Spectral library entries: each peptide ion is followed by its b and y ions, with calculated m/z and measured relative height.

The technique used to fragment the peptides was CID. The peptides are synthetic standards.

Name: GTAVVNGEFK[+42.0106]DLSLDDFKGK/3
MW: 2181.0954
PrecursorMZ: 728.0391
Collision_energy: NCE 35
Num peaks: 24
230.114 1 b3
329.182 7 b4
428.250 5 b5
479.298 2 y4
511.779 1 y9²⁺
542.293 3 b6
569.293 2 y10²⁺
594.325 2 y5
599.315 1 b7
637.325 1 b12²⁺
654.346 4 y11²⁺
709.352 12 y6
792.401 3 y13²⁺
820.912 34 y14²⁺
822.436 2 y7
852.410 1 b16²⁺
877.933 53 y15²⁺
909.468 3 y8
925.944 1 b17²⁺
927.468 100 y16²⁺
977.002 44 y17²⁺
1012.520 33 y18²⁺
1018.502 1 b19²⁺
1022.552 1 y9

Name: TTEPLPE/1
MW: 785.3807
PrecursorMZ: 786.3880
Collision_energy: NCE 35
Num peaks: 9
245.113 32 y2
332.145 4 b3
358.197 3 y3
429.198 5 b4
455.250 90 y4
542.282 100 b5
584.293 20 y5
639.335 24 b6
685.340 1 y6

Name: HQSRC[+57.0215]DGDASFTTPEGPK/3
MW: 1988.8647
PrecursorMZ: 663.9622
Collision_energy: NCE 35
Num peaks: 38
244.166 2 y2
266.125 13 b2
301.187 21 y3
335.148 2 b5²⁺
392.661 35 b6²⁺
421.172 3 b7²⁺
430.230 5 y4
438.727 2 y8²⁺
478.686 99 b8²⁺
482.243 3 y9²⁺
509.258 10 b4
514.204 59 b9²⁺
517.761 1 y10²⁺
527.282 34 y5
557.720 47 b10²⁺
575.275 2 y11²⁺
628.330 30 y6
631.254 46 b11²⁺
681.778 19 b12²⁺
729.378 61 y7
732.302 15 b13²⁺
780.828 4 b14²⁺
784.315 3 b6
819.365 13 y15²⁺
841.337 3 b7
845.350 33 b15²⁺
862.881 100 y16²⁺
873.860 8 b16²⁺
876.446 42 y8
922.387 2 b17²⁺
926.910 91 y17²⁺
956.364 13 b8
963.478 37 y9
1027.401 8 b9
1034.515 37 y10
1114.433 5 b10
1206.564 18 y12
1261.501 2 b11

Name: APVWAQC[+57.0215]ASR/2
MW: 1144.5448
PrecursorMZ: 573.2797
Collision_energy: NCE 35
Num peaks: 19
169.097 4 b2
175.119 2 y1
262.151 7 y2
268.166 15 b3
333.188 6 y3
439.701 11 y7²⁺
454.245 28 b4
489.235 16 y8²⁺
493.219 20 y4
525.282 17 b5
537.761 49 y9²⁺
621.277 43 y5
653.341 8 b6
692.314 84 y6
813.371 3 b7
878.394 100 y7
884.408 4 b8
971.440 3 b9
977.462 28 y8

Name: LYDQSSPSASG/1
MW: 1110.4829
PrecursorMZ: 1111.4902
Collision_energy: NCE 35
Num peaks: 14
392.182 2 b3
418.193 46 y5
505.225 23 y6
520.240 5 b4
592.257 12 y7
607.272 6 b5
694.304 50 b6
720.316 10 y8
791.357 4 b7
835.343 24 y9
878.389 17 b8
949.426 100 b9
998.406 3 y10
1036.458 92 b10

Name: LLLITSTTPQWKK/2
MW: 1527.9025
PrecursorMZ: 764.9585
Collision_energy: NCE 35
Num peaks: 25
227.175 9 b2
275.208 3 y2
340.259 22 b3
453.344 4 b4
461.287 8 y3
488.267 3 y8²⁺
538.790 12 y9²⁺
554.391 6 b5
589.346 2 y4
595.332 20 y10²⁺
641.423 3 b6
651.874 52 y11²⁺
686.398 47 y5
708.417 10 y12²⁺
742.471 8 b7
787.446 20 y6
843.519 4 b8
888.494 23 y7
940.571 1 b9
975.526 47 y8
1076.573 100 y9
1189.658 21 y10
1254.709 2 b11
1302.742 10 y11
1382.804 4 b12

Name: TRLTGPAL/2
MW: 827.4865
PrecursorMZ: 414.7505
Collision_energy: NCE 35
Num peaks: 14
132.102 19 y1
203.139 1 y2
258.156 7 b2
300.192 16 y3
313.685 18 b6²⁺
349.203 57 b7²⁺
357.213 27 y4
371.240 11 b3
458.261 7 y5
472.288 31 b4
529.309 20 b5
571.345 10 y6
626.362 2 b6
697.399 100 b7

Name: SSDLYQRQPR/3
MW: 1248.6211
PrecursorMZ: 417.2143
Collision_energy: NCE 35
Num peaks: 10
175.119 7 y1
272.172 3 y2
278.669 1 y4²⁺
290.098 3 b3
342.699 2 y5²⁺
403.182 2 b4
424.230 11 y6²⁺
480.772 10 y7²⁺
538.286 100 y8²⁺
581.802 14 y9²⁺

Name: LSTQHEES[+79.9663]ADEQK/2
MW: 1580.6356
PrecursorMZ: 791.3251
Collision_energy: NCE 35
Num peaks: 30
275.171 45 y2
379.142 4 y6²⁺
404.214 69 y3
413.190 1 b7²⁺
430.230 13 b4
443.663 2 y7²⁺
496.690 4 b8²⁺
519.241 61 y4
532.208 2 b9²⁺
567.289 67 b5
576.714 23 y9²⁺
589.722 3 b10²⁺
590.278 98 y5
640.743 25 y10²⁺
654.243 10 b11²⁺
691.267 99 y11²⁺
696.331 100 b6
718.272 27 b12²⁺
734.783 56 y12²⁺
757.276 79 y6
825.374 100 b7
886.319 11 y7
992.372 4 b8
1015.362 14 y8
1063.409 14 b9
1152.421 68 y9
1178.436 82 b10
1307.479 58 b11
1381.527 3 y11
1435.537 40 b12

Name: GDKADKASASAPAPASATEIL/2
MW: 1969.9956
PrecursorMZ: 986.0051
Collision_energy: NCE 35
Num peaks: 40
372.188 2 b4
475.276 1 y4
487.215 7 b5
615.310 7 b6
633.345 2 y6
634.318 2 b14²⁺
669.836 1 b15²⁺
686.347 8 b7
704.383 1 y7
713.352 3 b16²⁺
748.871 5 b17²⁺
773.379 10 b8
799.394 10 b18²⁺
800.415 2 y17²⁺
801.435 40 y8
835.933 6 y18²⁺
844.416 22 b9
863.916 42 b19²⁺
872.472 4 y9
899.981 28 y19²⁺
920.458 100 b20²⁺
931.448 26 b10
957.494 3 y20²⁺
969.525 60 y10
1002.485 70 b11
1040.562 22 y11
1099.538 5 b12
1127.594 13 y12
1170.575 59 b13
1198.631 6 y13
1267.628 3 b14
1285.663 7 y14
1338.665 16 b15
1356.701 5 y15
1425.697 4 b16
1484.796 10 y16
1496.734 7 b17
1597.782 2 b18
1599.822 2 y17
1670.859 2 y18

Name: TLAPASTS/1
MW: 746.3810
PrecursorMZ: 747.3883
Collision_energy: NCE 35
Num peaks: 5
454.266 5 b5
462.219 100 y5
533.257 26 y6
541.298 10 b6
642.346 18 b7

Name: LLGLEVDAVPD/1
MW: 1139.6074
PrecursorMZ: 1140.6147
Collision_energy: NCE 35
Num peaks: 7
526.324 1 b5
625.392 2 b6
740.419 3 b7
811.456 21 b8
910.524 100 b9
1007.577 13 b10
1027.531 4 y10

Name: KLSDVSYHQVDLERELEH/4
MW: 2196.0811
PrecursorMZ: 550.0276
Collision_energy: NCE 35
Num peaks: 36
156.077 2 y1
242.186 2 b2
285.119 1 y2
342.177 3 y5²⁺
398.203 1 y3
444.245 12 b4
463.241 49 y7²⁺
465.738 6 b8²⁺
468.900 20 y11³⁺
520.754 6 y8²⁺
523.255 6 y12³⁺
527.246 2 y4
529.767 8 b9²⁺
552.266 3 y13³⁺
570.288 7 y9²⁺
579.301 3 b10²⁺
623.631 11 y15³⁺
630.346 2 b6
634.318 12 y10²⁺
636.815 13 b11²⁺
638.330 5 b16³⁺
652.641 100 y16³⁺
681.344 57 b17³⁺
683.347 2 y5
690.336 39 y17³⁺
702.847 11 y11²⁺
757.878 1 b13²⁺
784.379 9 y12²⁺
793.409 6 b7
827.895 22 y13²⁺
877.429 6 y14²⁺
925.474 2 y7
930.468 2 b8
934.942 9 y15²⁺
978.458 6 y16²⁺
1040.501 1 y8